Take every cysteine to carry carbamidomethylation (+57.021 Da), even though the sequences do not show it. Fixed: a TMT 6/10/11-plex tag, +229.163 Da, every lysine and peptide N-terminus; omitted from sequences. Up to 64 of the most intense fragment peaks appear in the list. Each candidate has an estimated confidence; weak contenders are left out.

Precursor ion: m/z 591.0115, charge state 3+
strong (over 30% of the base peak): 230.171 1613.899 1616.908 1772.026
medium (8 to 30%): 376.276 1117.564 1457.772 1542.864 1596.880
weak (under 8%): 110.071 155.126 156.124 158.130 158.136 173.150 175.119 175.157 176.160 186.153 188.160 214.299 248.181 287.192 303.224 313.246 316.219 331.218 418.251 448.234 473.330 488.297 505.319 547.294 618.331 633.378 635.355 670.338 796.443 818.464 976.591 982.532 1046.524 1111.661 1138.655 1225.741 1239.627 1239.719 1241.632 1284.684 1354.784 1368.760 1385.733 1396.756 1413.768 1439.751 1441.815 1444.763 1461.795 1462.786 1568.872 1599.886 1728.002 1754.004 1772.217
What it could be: {"TSEAKYQEK": "probable"}
Molecular formula: C70[13C]12H134N15[15N]3O24
Error: -0.3 ppm
Explained intensity: 20%
Bond coverage: 8 of 8
Protein: Mitochondrial disaggregase (CLPB, Q9H078)
Taxon: Homo sapiens
Observed mass: 1770.013 Da
Annotated peaks: 230.17 is cleaved tag, 376.28 is y1, 796.44 is y4, 547.29 is b3, 331.22 is b1, 505.32 is y2, 303.22 is a1, 633.38 is y3, 618.33 is b4, 1138.66 is b6, 488.30 is b5(2+), 418.25 is b2

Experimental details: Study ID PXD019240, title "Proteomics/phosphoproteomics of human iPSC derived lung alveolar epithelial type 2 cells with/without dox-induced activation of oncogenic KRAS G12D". Origin (species): Homo sapiens. Sample details: strain: iPSC line with NKX2-1 GFP and SFTPC tdTomato reporters; material: iPSC-derived alveolar epithelial type 2 cells; genotype: doxycycline-inducible KRAS G12D in AAVS1; extract: whole proteome; tmt mix: doxycycline vs vehicle. Digested with trypsin. MS/MS acquired on Q Exactive HF-X. Fragments with a clear isotope pattern were recalculated as singly charged ions.